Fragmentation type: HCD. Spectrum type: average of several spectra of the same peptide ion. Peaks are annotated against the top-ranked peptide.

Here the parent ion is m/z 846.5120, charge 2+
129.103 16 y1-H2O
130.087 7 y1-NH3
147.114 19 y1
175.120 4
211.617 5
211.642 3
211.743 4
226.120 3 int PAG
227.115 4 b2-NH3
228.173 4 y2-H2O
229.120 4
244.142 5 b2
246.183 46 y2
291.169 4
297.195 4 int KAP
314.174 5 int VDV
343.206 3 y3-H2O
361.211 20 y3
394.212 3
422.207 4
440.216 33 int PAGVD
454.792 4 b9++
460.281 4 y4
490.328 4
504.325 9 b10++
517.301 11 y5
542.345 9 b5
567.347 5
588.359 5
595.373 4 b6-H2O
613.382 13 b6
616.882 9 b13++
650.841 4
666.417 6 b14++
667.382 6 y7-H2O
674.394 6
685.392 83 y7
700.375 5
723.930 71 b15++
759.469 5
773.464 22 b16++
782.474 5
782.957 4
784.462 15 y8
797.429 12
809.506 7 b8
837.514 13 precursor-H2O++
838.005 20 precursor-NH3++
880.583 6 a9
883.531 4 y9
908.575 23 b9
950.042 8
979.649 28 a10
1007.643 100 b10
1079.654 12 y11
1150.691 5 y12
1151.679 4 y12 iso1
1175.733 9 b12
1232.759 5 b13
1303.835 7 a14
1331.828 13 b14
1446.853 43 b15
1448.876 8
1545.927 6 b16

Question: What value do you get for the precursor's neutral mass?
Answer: Take the m/z, subtract 1.00728, multiply what remains by 2, and you get 1691.009 Da.

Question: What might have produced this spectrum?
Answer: SRVAKAPVVVPAGVDVK
Match confidence: almost certain
Runners-up: none

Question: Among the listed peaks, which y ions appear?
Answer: y1, y2, y3, y4, y5, y7, y8, y9, y11 and y12.

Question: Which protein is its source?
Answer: Large ribosomal subunit protein uL6 (rplF, P0AG55), residues 2 to 18.

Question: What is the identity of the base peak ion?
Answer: m/z 1007.643, ion b10, the first 10 residues (SRVAKAPVVV), charge 1+.